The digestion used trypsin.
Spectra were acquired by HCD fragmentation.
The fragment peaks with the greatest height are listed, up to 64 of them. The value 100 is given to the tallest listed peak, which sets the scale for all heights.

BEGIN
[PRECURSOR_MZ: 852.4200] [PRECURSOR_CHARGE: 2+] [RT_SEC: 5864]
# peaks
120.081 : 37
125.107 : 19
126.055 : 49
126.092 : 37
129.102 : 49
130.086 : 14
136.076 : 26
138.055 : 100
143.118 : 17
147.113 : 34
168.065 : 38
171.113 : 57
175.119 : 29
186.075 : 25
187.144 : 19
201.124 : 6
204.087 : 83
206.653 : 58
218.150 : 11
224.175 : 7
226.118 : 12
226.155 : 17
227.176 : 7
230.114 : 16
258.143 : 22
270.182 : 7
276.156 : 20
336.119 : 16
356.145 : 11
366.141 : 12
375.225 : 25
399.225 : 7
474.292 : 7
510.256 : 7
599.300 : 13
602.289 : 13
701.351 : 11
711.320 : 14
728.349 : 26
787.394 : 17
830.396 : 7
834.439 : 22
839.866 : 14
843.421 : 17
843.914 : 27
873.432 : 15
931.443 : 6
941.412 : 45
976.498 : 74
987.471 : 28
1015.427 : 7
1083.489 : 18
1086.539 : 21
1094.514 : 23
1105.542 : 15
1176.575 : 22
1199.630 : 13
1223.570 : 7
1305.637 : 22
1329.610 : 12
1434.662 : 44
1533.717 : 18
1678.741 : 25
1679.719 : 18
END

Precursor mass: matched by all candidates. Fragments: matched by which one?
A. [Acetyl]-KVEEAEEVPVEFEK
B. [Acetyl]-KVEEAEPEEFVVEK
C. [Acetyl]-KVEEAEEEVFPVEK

Answer: B

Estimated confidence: confident
Explained peaks:
120.081	F immonium
129.102	y1-H2O
130.086	y1-NH3
143.118	a1
147.113	y1
171.113	b1
258.143	y2-H2O
270.182	b2
276.156	y2
356.145	internal-EPE
375.225	y3
399.225	b3
474.292	y4
510.256	b4-H2O
599.300	b5
701.351	internal-PEEFVV
711.320	b6-NH3
728.349	b6
843.421	p-H2O++
843.914	p-NH3++
976.498	y8
1083.489	b9
1105.542	y9
1176.575	y10
1305.637	y11
1329.610	b11
1434.662	y12
1533.717	y13